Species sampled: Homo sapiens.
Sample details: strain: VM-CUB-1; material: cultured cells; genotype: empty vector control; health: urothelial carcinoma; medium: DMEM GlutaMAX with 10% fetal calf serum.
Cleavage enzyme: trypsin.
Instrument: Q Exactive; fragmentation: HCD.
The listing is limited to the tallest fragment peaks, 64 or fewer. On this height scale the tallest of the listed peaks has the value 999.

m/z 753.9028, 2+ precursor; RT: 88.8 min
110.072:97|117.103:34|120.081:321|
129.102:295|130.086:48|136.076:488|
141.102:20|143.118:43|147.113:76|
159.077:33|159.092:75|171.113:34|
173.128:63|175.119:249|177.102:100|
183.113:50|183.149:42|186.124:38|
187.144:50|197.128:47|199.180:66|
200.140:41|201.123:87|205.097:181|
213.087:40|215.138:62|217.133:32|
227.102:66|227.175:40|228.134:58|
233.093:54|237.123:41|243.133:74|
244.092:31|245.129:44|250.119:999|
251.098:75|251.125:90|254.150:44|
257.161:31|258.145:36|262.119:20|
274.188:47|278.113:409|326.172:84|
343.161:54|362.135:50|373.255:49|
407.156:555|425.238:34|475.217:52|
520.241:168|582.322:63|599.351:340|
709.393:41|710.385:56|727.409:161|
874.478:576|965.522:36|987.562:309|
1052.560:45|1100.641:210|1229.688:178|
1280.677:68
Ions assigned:
- 175.119: y1
- 274.188: y2
- 373.255: y3
- 599.351: y5
- 727.409: y6
- 874.478: y7
- 987.562: y8
- 1100.641: y9
- 1229.688: y10
- 278.113: b2
- 407.156: b3
- 520.241: b4
- 257.161: y2-NH3
- 582.322: y5-NH3
- 709.393: y6-H2O
- 710.385: y6-NH3
- 250.119: a2
- 199.180: int LL-CO
- 215.138: int EL-CO
- 227.102: int PE
- 227.175: int LL
- 243.133: int EL
- 326.172: int PEV
- 425.238: int PEVV
- 120.081: F immonium
- 136.076: Y immonium
Best hit: (cam)-GYELLFQPEVVR - 70%